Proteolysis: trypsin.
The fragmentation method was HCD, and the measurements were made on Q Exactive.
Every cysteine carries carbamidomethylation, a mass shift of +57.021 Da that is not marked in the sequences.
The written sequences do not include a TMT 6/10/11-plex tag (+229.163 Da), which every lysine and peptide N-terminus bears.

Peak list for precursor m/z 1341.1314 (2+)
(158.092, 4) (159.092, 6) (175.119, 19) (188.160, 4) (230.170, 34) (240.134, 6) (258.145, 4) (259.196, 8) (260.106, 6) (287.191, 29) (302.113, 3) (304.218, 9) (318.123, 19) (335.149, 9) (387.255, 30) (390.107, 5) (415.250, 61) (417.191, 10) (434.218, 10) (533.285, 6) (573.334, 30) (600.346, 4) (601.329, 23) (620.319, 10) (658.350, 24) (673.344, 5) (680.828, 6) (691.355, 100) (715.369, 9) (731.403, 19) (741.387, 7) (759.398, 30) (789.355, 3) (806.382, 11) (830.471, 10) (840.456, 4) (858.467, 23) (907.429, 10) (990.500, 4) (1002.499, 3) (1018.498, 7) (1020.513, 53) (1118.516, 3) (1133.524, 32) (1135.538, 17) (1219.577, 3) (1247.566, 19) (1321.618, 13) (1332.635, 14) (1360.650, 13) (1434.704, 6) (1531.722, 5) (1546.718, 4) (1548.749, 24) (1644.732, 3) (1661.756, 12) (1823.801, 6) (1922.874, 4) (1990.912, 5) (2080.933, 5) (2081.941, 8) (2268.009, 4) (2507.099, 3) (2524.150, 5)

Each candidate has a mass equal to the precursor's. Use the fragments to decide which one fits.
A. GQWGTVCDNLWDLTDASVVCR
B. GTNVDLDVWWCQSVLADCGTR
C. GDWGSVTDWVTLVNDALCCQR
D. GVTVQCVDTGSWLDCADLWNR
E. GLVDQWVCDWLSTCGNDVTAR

A, that is, GQWGTVCDNLWDLTDASVVCR. Tally of matched b and y ions: 29 for A, 3 for B, 3 for C, 2 for D and 2 for E.

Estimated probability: 99%
Interpreted peaks: 158.09 = y1-NH3, 159.09 = immonium W, 175.12 = y1, 230.17 = cleaved tag, 240.13 = GTV-H2O internal, 258.15 = GTV internal, 259.20 = a1, 260.11 = VC internal, 287.19 = b1, 302.11 = WD internal, 318.12 = y2-NH3, 335.15 = y2, 387.26 = a2, 390.11 = CDN internal, 415.25 = b2, 417.19 = y3-NH3, 434.22 = y3, 533.29 = y4, 573.33 = a3, 601.33 = b3, 620.32 = y5, 658.35 = b4, 673.34 = y6-H2O, 691.36 = y6, 731.40 = a5, 741.39 = b5-H2O, 759.40 = b5, 789.36 = y7-NH3, 806.38 = y7, 830.47 = a6, 840.46 = b6-H2O, 858.47 = b6, 907.43 = y8, 990.50 = a7, 1002.50 = y9-H2O, 1018.50 = b7, 1020.51 = y9, 1118.52 = y10-NH3, 1133.52 = b8, 1135.54 = y10, 1219.58 = a9, 1247.57 = b9, 1321.62 = y11, 1360.65 = b10, 1434.70 = y12, 1531.72 = y13-NH3, 1546.72 = b11, 1548.75 = y13, 1644.73 = b12-NH3, 1661.76 = b12, 1823.80 = y15, 1922.87 = y16, 1990.91 = b15, 2080.93 = y18, 2081.94 = y18 M+1